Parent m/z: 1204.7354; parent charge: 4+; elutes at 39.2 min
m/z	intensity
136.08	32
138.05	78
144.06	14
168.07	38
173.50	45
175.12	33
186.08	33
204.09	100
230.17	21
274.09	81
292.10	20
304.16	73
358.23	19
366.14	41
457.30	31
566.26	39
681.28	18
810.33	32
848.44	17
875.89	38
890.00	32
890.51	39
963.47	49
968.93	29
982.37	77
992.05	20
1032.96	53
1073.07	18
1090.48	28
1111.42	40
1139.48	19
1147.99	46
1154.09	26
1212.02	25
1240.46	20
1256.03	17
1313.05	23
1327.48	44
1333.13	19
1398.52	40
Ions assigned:
y8: 982.37
y2: 304.16
b15++: 1032.96
b6: 963.47
b17++: 1147.99
y11: 1327.48
y12: 1398.52
y9: 1111.42
y4: 566.26
b13++: 875.89
y1: 175.12
y6: 810.33
imm(Y): 136.08
b2: 457.30
b14++: 968.93
b16++: 1090.48
b18++: 1212.02
b20++: 1313.05
whole tag: 230.17
y10: 1240.46
b1: 358.23
b17-NH3++: 1139.48
y5: 681.28
b5: 848.44
Interpretation: [TMT6plex]-QVNYNDGSQEDRDWQDDQSDNQSDYSVASEEGDEDFDER
Confidence in the match: 0.99
Other contenders: -
Calculated monoisotopic mass: 4814.9312 Da
Backbone bonds with an ion: 21 of 38
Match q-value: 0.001
Taxon: Homo sapiens
Precursor neutral mass: 4814.912 Da

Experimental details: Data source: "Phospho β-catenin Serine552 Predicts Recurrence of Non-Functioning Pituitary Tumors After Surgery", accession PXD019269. This one is from Homo sapiens. Recorded for this sample: material: pituitary tumour tissue; clinical group: non-functioning pituitary tumour; extract: TiO2 phosphopeptide enrichment; tmt channels: non-invasive/non-recurrent (126), invasive (127, 129), recurrent (130); fraction: bRPLC fraction 11. The peptides result from digestion with trypsin. The spectra come from LTQ Orbitrap, and fragmentation was by HCD.